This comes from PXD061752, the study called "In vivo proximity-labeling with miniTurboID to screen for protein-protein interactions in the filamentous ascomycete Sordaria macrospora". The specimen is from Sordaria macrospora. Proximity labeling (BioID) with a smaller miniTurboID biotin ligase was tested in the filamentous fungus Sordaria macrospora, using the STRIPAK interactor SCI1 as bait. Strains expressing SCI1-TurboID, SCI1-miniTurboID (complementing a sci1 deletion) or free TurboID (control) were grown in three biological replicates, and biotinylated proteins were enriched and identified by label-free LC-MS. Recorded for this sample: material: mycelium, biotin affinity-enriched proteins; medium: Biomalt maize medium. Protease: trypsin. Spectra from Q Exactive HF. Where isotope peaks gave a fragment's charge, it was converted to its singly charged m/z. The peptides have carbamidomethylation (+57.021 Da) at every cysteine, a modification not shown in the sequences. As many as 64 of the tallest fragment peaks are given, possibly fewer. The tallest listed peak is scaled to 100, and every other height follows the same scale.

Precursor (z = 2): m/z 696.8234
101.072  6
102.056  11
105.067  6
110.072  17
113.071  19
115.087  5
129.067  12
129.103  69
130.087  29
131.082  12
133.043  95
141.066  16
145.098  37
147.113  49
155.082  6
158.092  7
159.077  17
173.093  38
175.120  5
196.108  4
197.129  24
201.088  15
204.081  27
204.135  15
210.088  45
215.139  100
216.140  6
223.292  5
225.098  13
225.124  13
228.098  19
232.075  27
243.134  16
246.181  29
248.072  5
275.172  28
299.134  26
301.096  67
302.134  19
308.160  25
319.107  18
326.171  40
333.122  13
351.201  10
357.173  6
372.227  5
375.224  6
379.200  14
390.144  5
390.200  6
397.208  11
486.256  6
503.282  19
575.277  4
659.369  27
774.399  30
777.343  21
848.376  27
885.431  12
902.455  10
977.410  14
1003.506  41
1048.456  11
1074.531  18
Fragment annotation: 147.11 y1 +K, 246.18 y2 +V, 375.22 y3 +E, 503.28 y4 +Q, 659.37 y6 +GV, 774.40 y7 +D, 902.46 y8 +Q, 1003.51 y9 +T, 159.08 b2 +AS, 319.11 b3 +C, 390.14 b4 +A, 129.10 y1-18, 130.09 y1-17, 486.26 y4-17, 885.43 y8-17, 141.07 b2-18, 301.10 b3-18, 131.08 a2, 333.12 internal-CAT, 101.07 immonium Q, 102.06 immonium E, 133.04 immonium C(cam)
Best match: ASCATQDGVQEVK
Match confidence: 99%
Calculated mass: 1391.6351 Da
Error: -2.0 ppm
Matched intensity: 43%
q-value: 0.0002
Source protein: Nucleolar GTP-binding protein 1 (SMACR_01700, A0A8S8ZYM8)
Protein's organism: Sordaria macrospora
Measured neutral mass: 1391.632 Da
Order not fixed by the main ion series: A1-S2, G8-V9